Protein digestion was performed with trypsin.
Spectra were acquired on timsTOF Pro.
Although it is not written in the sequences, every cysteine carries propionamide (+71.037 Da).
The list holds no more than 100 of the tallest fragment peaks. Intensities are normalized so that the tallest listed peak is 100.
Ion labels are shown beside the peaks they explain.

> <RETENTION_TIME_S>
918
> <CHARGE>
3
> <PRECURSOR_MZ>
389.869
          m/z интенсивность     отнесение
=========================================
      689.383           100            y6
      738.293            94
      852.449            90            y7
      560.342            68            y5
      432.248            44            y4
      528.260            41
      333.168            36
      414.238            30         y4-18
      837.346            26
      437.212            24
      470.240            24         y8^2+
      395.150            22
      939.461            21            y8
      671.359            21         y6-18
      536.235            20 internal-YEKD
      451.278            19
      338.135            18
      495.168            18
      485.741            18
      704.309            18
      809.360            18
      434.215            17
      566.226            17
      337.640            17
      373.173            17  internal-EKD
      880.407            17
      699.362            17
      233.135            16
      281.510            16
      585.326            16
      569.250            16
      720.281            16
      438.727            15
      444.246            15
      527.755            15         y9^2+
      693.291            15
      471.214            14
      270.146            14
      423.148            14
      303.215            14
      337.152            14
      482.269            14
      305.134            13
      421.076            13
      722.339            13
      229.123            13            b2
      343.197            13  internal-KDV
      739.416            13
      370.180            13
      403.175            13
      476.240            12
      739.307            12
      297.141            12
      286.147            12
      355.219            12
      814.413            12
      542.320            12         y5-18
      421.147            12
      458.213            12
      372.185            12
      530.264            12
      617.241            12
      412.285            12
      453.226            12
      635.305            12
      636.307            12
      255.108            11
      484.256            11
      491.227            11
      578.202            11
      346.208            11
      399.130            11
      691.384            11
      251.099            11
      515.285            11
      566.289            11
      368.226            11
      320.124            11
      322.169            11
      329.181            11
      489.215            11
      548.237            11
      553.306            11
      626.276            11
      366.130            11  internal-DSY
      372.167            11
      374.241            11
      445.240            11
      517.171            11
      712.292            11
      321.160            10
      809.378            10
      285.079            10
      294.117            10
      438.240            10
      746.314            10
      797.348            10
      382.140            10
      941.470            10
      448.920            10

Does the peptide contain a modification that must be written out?
No, none.

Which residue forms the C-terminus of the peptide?
Lysine, written K.

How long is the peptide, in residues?
A total of 10 residues.

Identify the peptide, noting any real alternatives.
IDSYEKDVAK (confidence 0.99)

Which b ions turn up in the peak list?
b2.

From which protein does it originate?
Phosphoglucomutase-1 (PGM1, P36871), residues 518 to 527.

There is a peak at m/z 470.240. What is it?
The signal at m/z 470.240 corresponds to y8^2+, namely the last 8 residues (SYEKDVAK), charge 2+.

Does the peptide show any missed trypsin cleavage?
It contains 1, located after K6.